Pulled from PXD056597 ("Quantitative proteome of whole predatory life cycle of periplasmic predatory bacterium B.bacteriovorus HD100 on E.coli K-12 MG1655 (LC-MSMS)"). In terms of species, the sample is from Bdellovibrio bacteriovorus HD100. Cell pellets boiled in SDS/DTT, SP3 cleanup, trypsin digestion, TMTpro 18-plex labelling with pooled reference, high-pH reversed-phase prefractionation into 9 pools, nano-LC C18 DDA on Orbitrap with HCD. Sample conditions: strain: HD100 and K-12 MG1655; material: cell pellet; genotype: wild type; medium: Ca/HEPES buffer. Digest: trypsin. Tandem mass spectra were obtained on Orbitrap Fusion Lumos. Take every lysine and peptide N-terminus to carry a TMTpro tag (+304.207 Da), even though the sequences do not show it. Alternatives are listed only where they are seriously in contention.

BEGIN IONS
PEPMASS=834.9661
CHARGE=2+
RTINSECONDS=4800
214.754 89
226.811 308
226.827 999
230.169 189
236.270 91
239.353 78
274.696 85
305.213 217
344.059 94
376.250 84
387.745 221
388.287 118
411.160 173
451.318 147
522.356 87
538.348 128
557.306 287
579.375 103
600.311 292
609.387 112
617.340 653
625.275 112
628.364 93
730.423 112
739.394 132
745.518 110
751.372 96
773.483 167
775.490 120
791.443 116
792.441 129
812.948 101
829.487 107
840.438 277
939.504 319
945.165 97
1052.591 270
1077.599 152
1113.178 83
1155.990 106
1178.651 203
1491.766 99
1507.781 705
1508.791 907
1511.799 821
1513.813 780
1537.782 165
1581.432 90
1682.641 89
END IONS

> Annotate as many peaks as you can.
- y5, 617.340
- y6 +L, 730.423
- y7 +V, 829.487
- y9 +FT, 1077.599
- y10 +T, 1178.651
- b4, 739.394
- b5 +T, 840.438
- b6 +V, 939.504
- b7 +L, 1052.591
- y5-17, 600.311
- tag ion, 305.213

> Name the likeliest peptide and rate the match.
* GETFTVLPPTFR [0.99]

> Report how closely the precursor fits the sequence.
The mass error is -1.9 ppm, as the calculated m/z is 834.9677.

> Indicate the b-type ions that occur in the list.
b4, b5, b6 and b7.